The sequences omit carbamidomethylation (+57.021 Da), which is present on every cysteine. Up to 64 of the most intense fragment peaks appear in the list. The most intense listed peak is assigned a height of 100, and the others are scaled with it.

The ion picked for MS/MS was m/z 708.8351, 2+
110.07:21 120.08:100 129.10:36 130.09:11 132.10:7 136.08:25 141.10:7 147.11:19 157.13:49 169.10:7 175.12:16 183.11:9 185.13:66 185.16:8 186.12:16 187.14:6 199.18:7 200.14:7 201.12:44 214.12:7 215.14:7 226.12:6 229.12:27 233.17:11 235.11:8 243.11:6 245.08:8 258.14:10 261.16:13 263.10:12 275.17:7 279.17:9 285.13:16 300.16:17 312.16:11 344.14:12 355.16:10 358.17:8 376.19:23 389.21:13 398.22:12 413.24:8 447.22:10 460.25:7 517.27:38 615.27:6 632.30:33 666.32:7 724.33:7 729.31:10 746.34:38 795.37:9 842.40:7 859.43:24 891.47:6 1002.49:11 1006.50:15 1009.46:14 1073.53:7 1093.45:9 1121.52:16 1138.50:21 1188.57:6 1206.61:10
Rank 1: DLDAPREPDEFI
Confidence: 99%
Alternative assignments: n/a
Calculated mass: 1415.6569 Da
Mass error: -0.9 ppm
Share of listed intensity explained: 29%
From protein: Serrate RNA effector molecule homolog (LOC118279610, A0A9R0ES76)
Neutral mass: 1415.656 Da
Labelled peaks:
- F immonium, 120.08
- a2, 201.12
- b2, 229.12
- b10, 1138.50
- internal-LDA, 300.16
- b9, 1009.46
- y2-H2O, 261.16
- b3, 344.14
- y8, 1002.49
- y2, 279.17
- y9, 1073.53
- internal-PREPDE, 724.33
- y1, 132.10
- y10, 1188.57

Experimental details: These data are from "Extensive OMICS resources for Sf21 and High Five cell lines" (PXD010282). Organisms in this study: Spodoptera frugiperda and Trichoplusia ni. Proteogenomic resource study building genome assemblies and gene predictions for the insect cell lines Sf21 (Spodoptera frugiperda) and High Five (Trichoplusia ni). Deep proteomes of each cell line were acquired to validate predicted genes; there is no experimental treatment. Sample conditions: strain: Sf21; material: cells; extract: tryptic peptides, high pH reversed-phase prefractionated; method: MaxQuant Andromeda peak list, HCD FTMS. Proteins were cut into peptides with trypsin. Peaks come from MaxQuant's processed lists, in which most multiply charged fragments are given as 1+.